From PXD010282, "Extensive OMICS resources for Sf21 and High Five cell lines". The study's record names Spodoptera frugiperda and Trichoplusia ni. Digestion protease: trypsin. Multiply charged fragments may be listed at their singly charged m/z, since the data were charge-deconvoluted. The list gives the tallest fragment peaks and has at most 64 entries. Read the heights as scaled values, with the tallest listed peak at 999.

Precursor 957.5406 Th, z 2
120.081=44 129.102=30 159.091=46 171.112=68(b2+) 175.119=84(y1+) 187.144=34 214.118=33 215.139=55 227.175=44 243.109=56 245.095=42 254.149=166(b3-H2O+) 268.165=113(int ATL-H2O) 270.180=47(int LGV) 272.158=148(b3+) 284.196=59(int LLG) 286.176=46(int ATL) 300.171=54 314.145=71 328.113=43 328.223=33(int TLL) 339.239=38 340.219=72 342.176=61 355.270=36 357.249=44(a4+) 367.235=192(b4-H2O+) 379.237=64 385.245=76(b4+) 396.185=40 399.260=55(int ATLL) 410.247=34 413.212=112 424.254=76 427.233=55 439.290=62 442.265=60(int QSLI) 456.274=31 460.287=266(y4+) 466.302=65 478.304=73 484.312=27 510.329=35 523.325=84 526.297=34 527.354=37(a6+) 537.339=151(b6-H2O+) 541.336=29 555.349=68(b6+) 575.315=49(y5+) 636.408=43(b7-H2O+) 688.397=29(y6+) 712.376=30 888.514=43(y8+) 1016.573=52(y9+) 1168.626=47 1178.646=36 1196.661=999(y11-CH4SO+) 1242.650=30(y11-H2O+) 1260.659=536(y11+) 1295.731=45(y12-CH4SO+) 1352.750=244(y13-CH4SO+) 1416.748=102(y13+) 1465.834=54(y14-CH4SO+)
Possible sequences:
#1 VATLLGVPM[Oxidation]QSLIDALTR (prob. 0.99)
Modifications: oxidation on M9
Monoisotopic mass: 1913.0656 Da
Intensity explained: 70%
Bond coverage: 12 of 17
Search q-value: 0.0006
Order not shown by the fragments: V1-A2, P8-M9, S11-L12, A15-T17